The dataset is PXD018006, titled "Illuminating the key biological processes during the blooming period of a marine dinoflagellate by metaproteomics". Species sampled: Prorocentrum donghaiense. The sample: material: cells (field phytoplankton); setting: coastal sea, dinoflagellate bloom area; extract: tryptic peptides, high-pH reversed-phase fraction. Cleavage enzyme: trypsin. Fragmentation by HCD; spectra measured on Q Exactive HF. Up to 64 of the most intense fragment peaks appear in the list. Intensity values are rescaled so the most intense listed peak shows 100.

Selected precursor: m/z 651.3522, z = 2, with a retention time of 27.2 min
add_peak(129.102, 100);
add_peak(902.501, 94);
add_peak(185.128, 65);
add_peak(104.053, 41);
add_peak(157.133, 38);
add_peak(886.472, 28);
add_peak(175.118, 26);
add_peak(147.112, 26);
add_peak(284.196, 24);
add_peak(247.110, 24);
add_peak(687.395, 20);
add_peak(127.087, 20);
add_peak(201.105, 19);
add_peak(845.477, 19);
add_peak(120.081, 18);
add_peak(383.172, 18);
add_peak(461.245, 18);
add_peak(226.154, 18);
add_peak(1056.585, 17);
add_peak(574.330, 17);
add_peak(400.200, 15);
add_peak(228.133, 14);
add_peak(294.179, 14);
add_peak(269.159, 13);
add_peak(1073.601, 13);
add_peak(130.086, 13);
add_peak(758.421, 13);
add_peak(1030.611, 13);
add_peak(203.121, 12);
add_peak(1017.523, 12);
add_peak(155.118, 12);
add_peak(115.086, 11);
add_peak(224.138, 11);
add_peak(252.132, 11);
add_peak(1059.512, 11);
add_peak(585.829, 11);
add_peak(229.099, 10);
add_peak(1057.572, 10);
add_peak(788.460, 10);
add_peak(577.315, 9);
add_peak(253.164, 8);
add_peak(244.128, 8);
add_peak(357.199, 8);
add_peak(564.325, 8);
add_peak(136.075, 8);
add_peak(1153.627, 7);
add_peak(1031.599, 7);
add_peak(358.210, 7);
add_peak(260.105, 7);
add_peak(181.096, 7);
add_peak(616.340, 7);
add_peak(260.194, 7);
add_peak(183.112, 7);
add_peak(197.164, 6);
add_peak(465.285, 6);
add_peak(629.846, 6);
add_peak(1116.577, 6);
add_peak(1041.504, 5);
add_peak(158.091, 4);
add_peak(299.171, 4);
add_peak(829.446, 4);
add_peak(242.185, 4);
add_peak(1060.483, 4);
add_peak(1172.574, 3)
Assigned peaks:
ion	m/z
y1+ +R	175.12
y4+ +NTA	461.25
y5+ +I	574.33
y7+ +TL	788.46
y8+ +G	845.48
y9+ +G	902.50
y10+ +K(+43.01)	1073.60
y11++ +P	585.83
b2+ +MP	229.10
b3+ +K(+43.01)	400.20
y1-NH3+	158.09
y10-NH3+	1056.59
y11-NH3+	1153.63
y11-NH3++	577.32
b3-NH3+	383.17
a2+	201.11
immonium M	104.05
Best match: MPK(+43.01)GGTLINTAR (0.90)
Mods: carbamylation on K3
Molecular formula: C54H96N18O17S
Precursor error: -1.8 ppm
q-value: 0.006
Observed mass: 1300.690 Da
Residues whose order the peaks leave open: T6-L7, N9-A11